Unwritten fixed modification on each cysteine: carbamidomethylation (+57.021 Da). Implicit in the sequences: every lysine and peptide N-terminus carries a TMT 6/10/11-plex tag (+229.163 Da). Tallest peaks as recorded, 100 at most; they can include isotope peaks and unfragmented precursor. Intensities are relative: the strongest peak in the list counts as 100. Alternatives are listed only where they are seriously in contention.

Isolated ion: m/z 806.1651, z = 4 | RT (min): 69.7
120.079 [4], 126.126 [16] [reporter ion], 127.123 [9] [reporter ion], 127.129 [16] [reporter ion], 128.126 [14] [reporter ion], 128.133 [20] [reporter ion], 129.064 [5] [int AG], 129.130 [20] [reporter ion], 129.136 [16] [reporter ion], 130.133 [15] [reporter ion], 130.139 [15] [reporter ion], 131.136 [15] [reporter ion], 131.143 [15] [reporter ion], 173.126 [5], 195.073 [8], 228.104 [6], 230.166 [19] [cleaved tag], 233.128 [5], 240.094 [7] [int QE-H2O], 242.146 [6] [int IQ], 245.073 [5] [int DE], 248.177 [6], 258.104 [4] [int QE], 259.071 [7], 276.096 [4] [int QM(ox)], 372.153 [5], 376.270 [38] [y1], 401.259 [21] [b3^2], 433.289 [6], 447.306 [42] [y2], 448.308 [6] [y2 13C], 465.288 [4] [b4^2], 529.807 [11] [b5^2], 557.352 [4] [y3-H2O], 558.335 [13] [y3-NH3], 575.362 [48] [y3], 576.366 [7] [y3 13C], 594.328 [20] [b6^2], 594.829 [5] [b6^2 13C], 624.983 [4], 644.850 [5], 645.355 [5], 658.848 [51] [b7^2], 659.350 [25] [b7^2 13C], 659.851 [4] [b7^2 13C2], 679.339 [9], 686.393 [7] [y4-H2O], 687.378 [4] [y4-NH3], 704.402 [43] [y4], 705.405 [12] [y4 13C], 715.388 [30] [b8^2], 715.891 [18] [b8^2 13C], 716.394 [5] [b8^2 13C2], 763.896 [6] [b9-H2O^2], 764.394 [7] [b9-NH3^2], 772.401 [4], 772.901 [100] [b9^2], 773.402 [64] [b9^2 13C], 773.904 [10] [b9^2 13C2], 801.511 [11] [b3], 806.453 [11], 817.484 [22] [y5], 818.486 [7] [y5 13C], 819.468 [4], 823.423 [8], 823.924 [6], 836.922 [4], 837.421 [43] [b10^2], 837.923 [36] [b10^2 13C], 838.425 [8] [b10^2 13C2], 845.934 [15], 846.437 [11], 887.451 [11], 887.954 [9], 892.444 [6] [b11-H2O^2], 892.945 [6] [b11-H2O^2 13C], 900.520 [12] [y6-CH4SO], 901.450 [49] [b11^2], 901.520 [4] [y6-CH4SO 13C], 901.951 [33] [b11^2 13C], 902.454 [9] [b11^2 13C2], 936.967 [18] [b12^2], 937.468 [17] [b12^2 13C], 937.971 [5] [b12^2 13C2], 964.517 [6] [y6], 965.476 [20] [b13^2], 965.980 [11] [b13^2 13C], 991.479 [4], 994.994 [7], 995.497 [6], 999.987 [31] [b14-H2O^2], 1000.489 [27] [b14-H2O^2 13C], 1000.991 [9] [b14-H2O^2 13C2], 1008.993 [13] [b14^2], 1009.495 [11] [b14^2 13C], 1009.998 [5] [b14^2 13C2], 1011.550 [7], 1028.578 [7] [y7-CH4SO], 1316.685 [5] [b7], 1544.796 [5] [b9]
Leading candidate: VKDQEEELDEQAGSIQM(ox)LEQAK
Reliability: 99%
Modifications: oxidation on M17
Elemental formula: C128[13C]12H232N31[15N]3O49S
Precursor error: -13.3 ppm
Intensity explained: 87%
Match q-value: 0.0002
Protein match: Unconventional myosin-XVIIIa (Myo18a, Q9JMH9)
Residues: 1547-1568
Measured neutral mass: 3220.631 Da

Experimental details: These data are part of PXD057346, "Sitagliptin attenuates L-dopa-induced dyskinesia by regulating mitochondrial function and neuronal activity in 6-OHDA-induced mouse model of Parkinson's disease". Source organism: Mus musculus. Experimental condition: run type: fraction series; material: striatum; mixed conditions: vehicle + L-dopa and sitagliptin + L-dopa; fraction: fraction 03. Proteins were digested with trypsin. MS/MS on Orbitrap Exploris 240, fragmentation by HCD.